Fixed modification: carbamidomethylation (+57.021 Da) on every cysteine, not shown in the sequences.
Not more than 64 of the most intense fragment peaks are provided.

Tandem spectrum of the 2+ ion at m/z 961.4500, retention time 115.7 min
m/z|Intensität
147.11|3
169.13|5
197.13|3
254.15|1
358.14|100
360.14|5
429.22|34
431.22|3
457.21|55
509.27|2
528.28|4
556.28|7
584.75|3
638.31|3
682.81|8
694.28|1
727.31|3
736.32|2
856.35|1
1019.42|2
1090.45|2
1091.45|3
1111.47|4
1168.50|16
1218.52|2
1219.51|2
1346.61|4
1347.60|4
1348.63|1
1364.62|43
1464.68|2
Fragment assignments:
* 147.11 = y_1
* 509.27 = y_4
* 638.31 = y_5
* 1111.47 = y_9
* 1168.50 = y_10
* 584.75 = y_10(2+)
* 1364.62 = y_12
* 682.81 = y_12(2+)
* 736.32 = y_6-17
* 1346.61 = y_12-18
* 254.15 = PVG internal
* 1347.60 = y_12-18 13C
Interpretation: Q[+0.9840]VMVVPVGPTCDEYAQK
Estimated probability: 70%
Other contenders: QVMVVPVGPTCDEYAQK as its M+1 isotope (prob. 20%)
From protein: Threonine--tRNA ligase 1, cytoplasmic (TARS1, P26639)
Taxon: Homo sapiens

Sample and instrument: The material is from Homo sapiens. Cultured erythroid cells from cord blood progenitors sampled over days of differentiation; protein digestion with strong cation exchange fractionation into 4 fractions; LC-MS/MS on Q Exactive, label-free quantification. Recorded for this sample: strain: K562; material: cultured cells; fraction: SCX fraction 1; method: Q Exactive, label-free. The protein sample was treated with trypsin for digestion. Fragmentation was carried out by HCD.